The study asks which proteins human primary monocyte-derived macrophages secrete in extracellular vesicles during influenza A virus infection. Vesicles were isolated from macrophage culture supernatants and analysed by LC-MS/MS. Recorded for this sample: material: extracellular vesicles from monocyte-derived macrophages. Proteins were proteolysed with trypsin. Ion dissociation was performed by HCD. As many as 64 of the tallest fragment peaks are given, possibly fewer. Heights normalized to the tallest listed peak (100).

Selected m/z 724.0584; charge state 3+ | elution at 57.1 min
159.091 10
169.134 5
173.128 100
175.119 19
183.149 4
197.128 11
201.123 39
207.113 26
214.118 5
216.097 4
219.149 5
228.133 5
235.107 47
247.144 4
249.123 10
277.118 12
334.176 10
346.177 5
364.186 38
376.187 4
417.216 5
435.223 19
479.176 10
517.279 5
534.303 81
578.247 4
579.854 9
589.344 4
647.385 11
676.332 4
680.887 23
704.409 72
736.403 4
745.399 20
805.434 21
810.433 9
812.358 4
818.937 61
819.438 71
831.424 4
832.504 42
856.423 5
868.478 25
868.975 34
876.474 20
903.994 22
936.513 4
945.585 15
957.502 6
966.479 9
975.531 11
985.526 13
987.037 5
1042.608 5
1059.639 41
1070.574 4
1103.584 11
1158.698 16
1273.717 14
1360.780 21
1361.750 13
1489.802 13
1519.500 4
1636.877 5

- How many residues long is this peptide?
  Length: 19 residues.

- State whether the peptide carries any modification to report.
  No, none to report.

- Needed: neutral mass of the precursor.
  The calculation (m/z − 1.00728) × 3 returns 2169.153 Da.

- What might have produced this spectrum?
  SIYAVFESDVNLKGIPVYR
ID confidence: 99%
Competing matches: -

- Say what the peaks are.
  - 169.134: internal-PV-CO
- 173.128: a2
- 175.119: y1
- 197.128: internal-PV
- 201.123: b2
- 207.113: internal-YA-CO
- 214.118: internal-VN
- 219.149: internal-VF-CO
- 228.133: internal-NL
- 235.107: internal-YA
- 247.144: internal-VF
- 249.123: internal-FE-CO
- 277.118: internal-FE
- 334.176: internal-YAV
- 346.177: b3-H2O
- 364.186: b3
- 376.187: internal-VFE
- 417.216: b4-H2O
- 435.223: b4
- 479.176: internal-FESD
- 517.279: y4-NH3
- 534.303: y4
- 579.854: y10(2+)
- 647.385: y5
- 680.887: y12(2+)
- 704.409: y6
- 736.403: y13-H2O(2+)
- 745.399: y13(2+)
- 810.433: b15-NH3(2+)
- 818.937: b15(2+)
- 819.438: b15(2+) M+1
- 832.504: y7
- 868.478: y15(2+)
- 868.975: y15(2+) M+1
- 903.994: y16(2+)
- 945.585: y8
- 985.526: y17(2+)
- 1042.608: y9-NH3
- 1059.639: y9
- 1158.698: y10
- 1273.717: y11
- 1360.780: y12
- 1489.802: y13
- 1636.877: b15